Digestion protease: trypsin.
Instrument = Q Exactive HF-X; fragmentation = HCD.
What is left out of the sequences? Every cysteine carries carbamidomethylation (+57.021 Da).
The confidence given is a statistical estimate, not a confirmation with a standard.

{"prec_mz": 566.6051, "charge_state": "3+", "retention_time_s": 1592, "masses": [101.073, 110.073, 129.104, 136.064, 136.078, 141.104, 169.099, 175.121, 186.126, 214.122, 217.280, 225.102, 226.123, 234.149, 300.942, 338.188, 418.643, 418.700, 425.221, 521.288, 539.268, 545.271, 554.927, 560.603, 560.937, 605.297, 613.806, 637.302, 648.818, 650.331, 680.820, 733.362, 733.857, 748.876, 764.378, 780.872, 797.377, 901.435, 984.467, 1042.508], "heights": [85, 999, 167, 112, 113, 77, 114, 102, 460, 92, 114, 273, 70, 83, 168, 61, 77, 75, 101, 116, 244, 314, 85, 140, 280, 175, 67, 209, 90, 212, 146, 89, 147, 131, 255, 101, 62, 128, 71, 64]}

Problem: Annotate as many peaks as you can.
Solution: 101.073 (imm(Q)), 110.073 (imm(H)), 175.121 (y1), 225.102 (b2), 226.123 (internal PQ), 338.188 (b3), 425.221 (b4), 521.288 (y4), 545.271 (parent-CH4SO^3), 560.603 (parent-H2O^3), 560.937 (parent-NH3^3), 605.297 (y10-CH4SO^2), 637.302 (y10^2), 648.818 (y11-CH4SO^2), 650.331 (b6), 680.820 (y11^2), 748.876 (y13-CH4SO^2), 764.378 (y6), 780.872 (y13^2), 797.377 (b7), 901.435 (y7)

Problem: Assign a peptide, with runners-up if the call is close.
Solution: HSISPQM(+15.99)HNEAFQR (prob. 0.99)

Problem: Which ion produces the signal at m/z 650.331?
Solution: The peak at m/z 650.331 is b6: the first 6 residues (HSISPQ), charge 1+.

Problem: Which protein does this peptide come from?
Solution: Shikimate dehydrogenase (NADP(+)) (aroE, A0AAW8R6M0, Carnobacterium divergens), residues 21 to 34.

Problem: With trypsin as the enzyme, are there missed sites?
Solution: None present.

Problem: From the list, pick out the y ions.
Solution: y1, y4, y6, y7, y10, y11 and y13.